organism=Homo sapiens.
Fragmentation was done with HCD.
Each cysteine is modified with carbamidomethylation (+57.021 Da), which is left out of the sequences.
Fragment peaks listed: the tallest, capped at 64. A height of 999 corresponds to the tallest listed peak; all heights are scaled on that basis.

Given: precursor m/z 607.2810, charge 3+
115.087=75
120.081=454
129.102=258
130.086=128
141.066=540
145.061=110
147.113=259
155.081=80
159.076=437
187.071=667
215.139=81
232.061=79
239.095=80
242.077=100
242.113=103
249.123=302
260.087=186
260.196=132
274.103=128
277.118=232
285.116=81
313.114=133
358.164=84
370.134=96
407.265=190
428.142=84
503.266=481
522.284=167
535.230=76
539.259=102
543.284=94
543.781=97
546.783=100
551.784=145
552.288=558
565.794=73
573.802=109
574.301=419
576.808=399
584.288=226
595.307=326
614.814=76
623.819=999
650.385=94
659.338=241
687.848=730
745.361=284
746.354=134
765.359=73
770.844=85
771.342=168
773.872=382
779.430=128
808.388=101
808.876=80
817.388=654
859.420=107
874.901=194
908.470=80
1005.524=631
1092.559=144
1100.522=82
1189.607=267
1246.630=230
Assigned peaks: 147.113 = y1, 260.196 = y2, 407.265 = y3, 650.385 = y5, 779.430 = y6, 908.470 = y7, 1005.524 = y8, 503.266 = y8++, 1092.559 = y9, 546.783 = y9++, 1189.607 = y10, 595.307 = y10++, 1246.630 = y11, 623.819 = y11++, 659.338 = y12++, 687.848 = y13++, 745.361 = y14++, 773.872 = y15++, 817.388 = y16++, 874.901 = y17++, 187.071 = b2, 274.103 = b3, 129.102 = y1-H2O, 130.086 = y1-NH3, 614.814 = y11-H2O++, 765.359 = y15-NH3++, 808.388 = y16-H2O++, 808.876 = y16-NH3++, 313.114 = b4-H2O, 428.142 = b5-H2O, 159.076 = a2, 145.061 = int. SG, 155.081 = int. GP, 242.077 = int. DSG-H2O, 242.113 = int. GPS, 260.087 = int. DSG, 120.081 = Imm-F
Possible peptides:
1. ADSGDGAGPSPEEKDFLK - 99%
PTMs: none
Chemical formula: C77H118N20O31
Protein match: G-patch domain and KOW motifs-containing protein (GPKOW, Q92917)
Position in protein: 33-50
Measured neutral mass: 1818.821 Da
Residues the ladder does not order: K14-D15